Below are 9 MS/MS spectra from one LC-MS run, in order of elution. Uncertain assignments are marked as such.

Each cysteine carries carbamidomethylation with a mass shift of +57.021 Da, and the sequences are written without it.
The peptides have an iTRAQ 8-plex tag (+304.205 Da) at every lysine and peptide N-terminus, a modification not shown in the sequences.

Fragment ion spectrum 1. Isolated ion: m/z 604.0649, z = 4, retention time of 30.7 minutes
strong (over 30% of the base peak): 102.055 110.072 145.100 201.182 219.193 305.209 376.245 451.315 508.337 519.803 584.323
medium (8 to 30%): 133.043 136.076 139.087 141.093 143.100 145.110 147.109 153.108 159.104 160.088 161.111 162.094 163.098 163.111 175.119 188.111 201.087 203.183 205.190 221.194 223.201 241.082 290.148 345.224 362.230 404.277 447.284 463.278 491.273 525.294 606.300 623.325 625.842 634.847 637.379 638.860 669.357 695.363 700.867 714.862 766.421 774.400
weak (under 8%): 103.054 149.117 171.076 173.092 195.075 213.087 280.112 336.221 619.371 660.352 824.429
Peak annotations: y2 508.337, b4(2+) 519.803, b1 376.245, b5(2+) 584.323, intact tag 305.209, y1 451.315, immonium E 102.055, immonium C(cam) 133.043, b3 606.300, y3 637.379, b2 491.273, b6-H2O(2+) 625.842, b7(2+) 714.862, y4 766.421, b6(2+) 634.847, a2 463.278, y3-H2O 619.371
Best candidate: ADDKETCFAEEGK via the M+1 peak 99%
Species: Homo sapiens

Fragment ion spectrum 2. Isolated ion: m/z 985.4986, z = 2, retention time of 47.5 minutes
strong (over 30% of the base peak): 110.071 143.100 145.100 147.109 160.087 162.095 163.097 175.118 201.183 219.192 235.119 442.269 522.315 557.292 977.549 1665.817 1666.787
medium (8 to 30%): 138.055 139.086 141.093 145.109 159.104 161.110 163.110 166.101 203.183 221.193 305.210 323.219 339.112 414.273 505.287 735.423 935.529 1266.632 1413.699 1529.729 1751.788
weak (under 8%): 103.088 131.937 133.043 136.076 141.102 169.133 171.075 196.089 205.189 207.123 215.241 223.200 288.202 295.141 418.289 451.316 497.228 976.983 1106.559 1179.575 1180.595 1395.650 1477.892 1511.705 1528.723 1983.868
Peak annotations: immonium H 110.071, y4 522.315, y8 977.549, b2 557.292, y1 175.118, b1 442.269, y12 1413.699, intact tag 305.210, y6 735.423, y4-NH3 505.287, a1 414.273, y11 1266.632, y13 iso1 1529.729, y13 1528.723, y2 288.202, parent-NH3(2+) 976.983, b7 1106.559, y13-NH3 1511.705
Best candidate: HDFSSDLENVPHLR 99%
Precursor mass error: -6.8 ppm; Species: Homo sapiens

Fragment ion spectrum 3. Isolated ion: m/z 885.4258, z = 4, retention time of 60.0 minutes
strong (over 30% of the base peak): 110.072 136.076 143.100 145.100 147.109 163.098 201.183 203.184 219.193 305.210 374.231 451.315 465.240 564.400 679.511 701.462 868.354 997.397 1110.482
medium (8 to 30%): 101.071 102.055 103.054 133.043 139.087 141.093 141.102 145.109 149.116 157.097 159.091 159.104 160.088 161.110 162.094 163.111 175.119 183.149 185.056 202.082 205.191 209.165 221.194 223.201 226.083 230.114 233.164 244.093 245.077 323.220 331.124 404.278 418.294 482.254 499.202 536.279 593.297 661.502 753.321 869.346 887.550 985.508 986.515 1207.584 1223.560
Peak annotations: y1 451.315, b6 997.397, immonium H 110.072, b7 1110.482, b1 465.240, y2 564.400, immonium Y 136.076, intact tag 305.210, y3 701.462, b5 868.354, b8 1223.560, b2 536.279, immonium E 102.055, immonium Q 101.071, int. SNE 331.124, b3 593.297, immonium W 159.091, b4 753.321, immonium C(cam) 133.043
Best candidate: CAGCDELIFSNEYTQAENQNWHLK via the M+3 peak 80% / CAGCDELIFSN[+0.9840]EYTQAENQNWHLK via the M+2 peak 5% / CAGCDELIFSNEYTQAENQN[+0.9840]WHLK via the M+2 peak 5%
Species: Homo sapiens

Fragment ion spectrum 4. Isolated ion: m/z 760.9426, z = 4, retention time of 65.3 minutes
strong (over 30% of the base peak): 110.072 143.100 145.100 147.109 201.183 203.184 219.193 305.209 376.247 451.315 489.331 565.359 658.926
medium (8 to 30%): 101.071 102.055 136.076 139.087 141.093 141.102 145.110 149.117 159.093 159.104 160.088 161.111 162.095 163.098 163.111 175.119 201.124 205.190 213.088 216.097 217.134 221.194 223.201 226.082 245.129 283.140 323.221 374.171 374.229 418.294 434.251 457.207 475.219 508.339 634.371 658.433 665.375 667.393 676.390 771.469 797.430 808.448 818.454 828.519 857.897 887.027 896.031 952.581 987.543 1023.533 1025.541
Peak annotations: b7(2+) 658.926, b1 376.247, y3 565.359, b2 489.331, y1 451.315, y2 508.339, int. PGQLK 828.519, immonium E 102.055, immonium Q 101.071, int. PFE 374.171, b11(2+) 896.031, int. PFET 475.219, b5 771.469, b11-H2O(2+) 887.027, y5 808.448, y4-NH3 676.390, int. PGQ 283.140, b12(2+) 952.581, y7 1023.533
Best candidate: ALPGQLKPFETLLSQN[+0.9840]QGGK via the M+1 peak 70% / ALPGQLKPFETLLSQNQ[+0.9840]GGK via the M+1 peak 15% / none of these 15%
Species: Homo sapiens

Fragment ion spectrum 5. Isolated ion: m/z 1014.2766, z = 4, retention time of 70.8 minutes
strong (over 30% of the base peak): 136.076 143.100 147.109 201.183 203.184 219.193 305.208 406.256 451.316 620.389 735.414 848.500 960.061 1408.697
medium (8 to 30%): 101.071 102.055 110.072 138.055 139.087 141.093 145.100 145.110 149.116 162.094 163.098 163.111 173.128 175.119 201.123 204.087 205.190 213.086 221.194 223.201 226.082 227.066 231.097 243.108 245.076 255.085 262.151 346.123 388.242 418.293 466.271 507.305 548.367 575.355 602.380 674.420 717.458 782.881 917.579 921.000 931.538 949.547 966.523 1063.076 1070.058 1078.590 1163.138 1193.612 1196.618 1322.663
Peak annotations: b4 735.414, y12 1408.697, b5 848.500, b3 620.389, immonium Y 136.076, b1 406.256, int. GNLK 717.458, b6 949.547, b7 1078.590, y13(2+) 921.000, int. ED 245.076, y10 1196.618, b2 507.305, b8 1193.612, int. NQ 243.108, y1 175.119, int. TED 346.123, y6 674.420, y16(2+) 1063.076, y8 966.523, y5 575.355, b6-H2O 931.538, immonium E 102.055, int. PD 213.086, int. SI 201.123, int. SI-CO 173.128, y18(2+) 1163.138, b9 1322.663, int. TE 231.097, int. ED-H2O 227.066, immonium Q 101.071, y2 262.151, b3-H2O 602.380
Best candidate: TTIDLTEDENQYSIGNLKPDTEYEVSLISR via the M+2 peak 98%
Species: Homo sapiens

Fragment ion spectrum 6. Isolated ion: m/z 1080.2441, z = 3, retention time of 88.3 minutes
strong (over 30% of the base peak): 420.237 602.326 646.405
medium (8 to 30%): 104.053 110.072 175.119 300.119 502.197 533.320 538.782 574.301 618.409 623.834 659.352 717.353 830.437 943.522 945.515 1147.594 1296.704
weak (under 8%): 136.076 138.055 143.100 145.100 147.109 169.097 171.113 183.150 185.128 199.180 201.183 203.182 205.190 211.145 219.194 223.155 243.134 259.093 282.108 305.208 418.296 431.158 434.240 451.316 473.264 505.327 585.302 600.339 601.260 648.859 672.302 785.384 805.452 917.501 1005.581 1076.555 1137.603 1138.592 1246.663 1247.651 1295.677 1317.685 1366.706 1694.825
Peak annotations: y6 602.326, b3 646.405, b1 420.237, b2 533.320, b6 945.515, b8 1147.594, immonium H 110.072, int. PSD 300.119, int. PSDMA 502.197, y8 830.437, y7 717.353, y1 175.119, immonium M 104.053, y9 943.522, a3 618.409, y13 1295.677, b7 1076.555, b10 1317.685, a2 505.327, y14 1366.706, b9 1246.663, y11 1137.603, int. LP-CO 183.150, int. LE 243.134, int. PSDMAV 601.260, y6-NH3 585.302, int. LP 211.145, y4 434.240, y17 1694.825, y23-NH3(2+) 1138.592, int. AV 171.113, int. PA 169.097, int. PSD-H2O 282.108, int. AL 185.128, int. PSDM 431.158
Best candidate: DLLPSDMAVALLEAQAGTGHIIDPATSAR via the M+1 peak 99%
Species: Homo sapiens

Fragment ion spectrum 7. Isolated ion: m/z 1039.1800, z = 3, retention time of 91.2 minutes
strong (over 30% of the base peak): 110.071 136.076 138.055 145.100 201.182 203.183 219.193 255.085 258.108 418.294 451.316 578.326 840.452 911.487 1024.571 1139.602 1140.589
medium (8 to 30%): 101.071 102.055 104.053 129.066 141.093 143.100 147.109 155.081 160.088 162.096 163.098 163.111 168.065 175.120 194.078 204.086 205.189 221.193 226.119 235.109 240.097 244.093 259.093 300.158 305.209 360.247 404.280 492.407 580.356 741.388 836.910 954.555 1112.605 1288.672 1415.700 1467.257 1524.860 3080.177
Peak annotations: y1 451.316, b6 1024.571, b7 1139.602, immonium Y 136.076, b5 911.487, b1 418.294, b4 840.452, b2 578.326, immonium E 102.055, y2 580.356, intact tag 305.209, immonium Q 101.071, immonium M 104.053, b3 741.388
Best candidate: LCYVALDSEQEMAMAASSSSVEK via the M+1 peak 90%
Species: Homo sapiens

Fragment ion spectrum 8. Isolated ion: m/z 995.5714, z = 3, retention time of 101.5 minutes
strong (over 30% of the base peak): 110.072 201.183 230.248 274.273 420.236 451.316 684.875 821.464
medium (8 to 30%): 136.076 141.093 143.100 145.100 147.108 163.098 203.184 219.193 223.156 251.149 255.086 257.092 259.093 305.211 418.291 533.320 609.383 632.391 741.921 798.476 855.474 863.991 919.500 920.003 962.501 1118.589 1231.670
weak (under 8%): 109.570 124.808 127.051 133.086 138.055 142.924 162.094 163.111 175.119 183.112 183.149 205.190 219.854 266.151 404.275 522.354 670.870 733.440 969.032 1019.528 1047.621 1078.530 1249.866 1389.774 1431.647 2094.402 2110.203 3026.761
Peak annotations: immonium H 110.072, y5 821.464, b10(2+) 684.875, b1 420.236, y1 451.316, b9 1231.670, b14(2+) iso1 920.003, int. IH 251.149, b14(2+) 919.500, y3 609.383, b6 962.501, b8 1118.589, b13(2+) 855.474, b3 632.391, intact tag 305.211, b2 533.320, int. IH-CO 223.156, y7 1047.621, b15(2+) 969.032, b7 1019.528, y10 1389.774, y2 522.354, b4 733.440
Best candidate: DIVTNN[+0.9840]GVIHLIDQVLIPDSAK via the M+1 peak 80% / DIVTN[+0.9840]NGVIHLIDQVLIPDSAK via the M+1 peak 5%
Species: Homo sapiens

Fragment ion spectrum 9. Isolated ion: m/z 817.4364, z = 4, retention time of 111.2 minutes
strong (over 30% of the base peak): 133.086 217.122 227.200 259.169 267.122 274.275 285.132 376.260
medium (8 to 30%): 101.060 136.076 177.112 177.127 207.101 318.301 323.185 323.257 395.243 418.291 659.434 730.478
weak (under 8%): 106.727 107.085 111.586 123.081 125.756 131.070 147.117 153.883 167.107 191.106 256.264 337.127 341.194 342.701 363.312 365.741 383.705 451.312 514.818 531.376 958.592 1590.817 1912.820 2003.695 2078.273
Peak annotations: no assignments
Best candidate: unassigned

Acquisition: The sample is from Homo sapiens. The sample: material: uterosacral ligament connective tissue. Digest: trypsin. Instrument used: Q Exactive.